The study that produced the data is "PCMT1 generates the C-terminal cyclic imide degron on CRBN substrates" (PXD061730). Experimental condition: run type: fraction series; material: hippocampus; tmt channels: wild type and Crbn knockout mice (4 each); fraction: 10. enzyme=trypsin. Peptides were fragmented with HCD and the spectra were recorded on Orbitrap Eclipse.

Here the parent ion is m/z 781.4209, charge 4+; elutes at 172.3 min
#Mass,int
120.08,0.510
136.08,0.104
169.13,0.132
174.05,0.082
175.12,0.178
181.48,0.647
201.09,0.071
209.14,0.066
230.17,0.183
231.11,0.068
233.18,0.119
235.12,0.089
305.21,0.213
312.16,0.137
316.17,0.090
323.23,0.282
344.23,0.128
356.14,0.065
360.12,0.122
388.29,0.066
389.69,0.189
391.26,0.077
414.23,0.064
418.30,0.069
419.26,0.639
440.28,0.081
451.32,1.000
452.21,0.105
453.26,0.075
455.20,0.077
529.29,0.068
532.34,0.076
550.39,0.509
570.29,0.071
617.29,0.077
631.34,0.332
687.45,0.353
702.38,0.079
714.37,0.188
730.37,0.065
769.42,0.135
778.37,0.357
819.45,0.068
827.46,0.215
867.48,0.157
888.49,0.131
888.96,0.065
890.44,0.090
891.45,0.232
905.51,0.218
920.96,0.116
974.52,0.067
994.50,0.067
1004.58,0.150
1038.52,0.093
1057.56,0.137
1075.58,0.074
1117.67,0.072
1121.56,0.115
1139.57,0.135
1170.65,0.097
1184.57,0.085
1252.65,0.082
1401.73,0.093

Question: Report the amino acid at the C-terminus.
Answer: K, that is, lysine.

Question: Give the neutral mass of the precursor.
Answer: Take the m/z, subtract 1.00728, multiply what remains by 4, and you get 3121.654 Da.

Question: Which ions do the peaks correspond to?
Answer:
120.08	immonium F
235.12	internal HP
305.21	tag ion
312.16	internal PVD
344.23	y3^2+
356.14	internal W(diox)H
360.12	internal PDM(ox)
391.26	a1
419.26	b1
451.32	y1
453.26	y4^2+
455.20	internal VW(diox)H
550.39	y2
617.29	internal PVDGTF
631.34	b3
687.45	y3
714.37	b4-64
769.42	y10^2+
778.37	b4
827.46	b5-64
867.48	y12^2+
888.49	y4-17
891.45	b5
905.51	y4
920.96	b14-18^2+
974.52	b6-64
994.50	b15-18^2+
1004.58	y5
1038.52	b6
1075.58	b7-64
1117.67	y6
1121.56	b7-18
1139.57	b7
1252.65	b8

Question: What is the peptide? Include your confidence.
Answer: (tmtpro)-NPDM(ox)LFTIHPVDGTFLVW(diox)HVK(tmtpro)
Match confidence: 90%

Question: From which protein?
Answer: DmX-like protein 2 (DMXL2, Q8TDJ6, Homo sapiens), residues 505 to 525; the same sequence is also encoded elsewhere (other genes: 1).

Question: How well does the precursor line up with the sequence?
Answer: The computed m/z is 781.4212; the error is therefore -0.4 ppm.

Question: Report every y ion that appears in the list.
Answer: y1, y2, y3, y4, y5, y6, y10 and y12.

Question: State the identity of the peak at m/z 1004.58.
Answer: The m/z 1004.58 peak is y5, meaning the last 5 residues (VWHVK), charge 1+.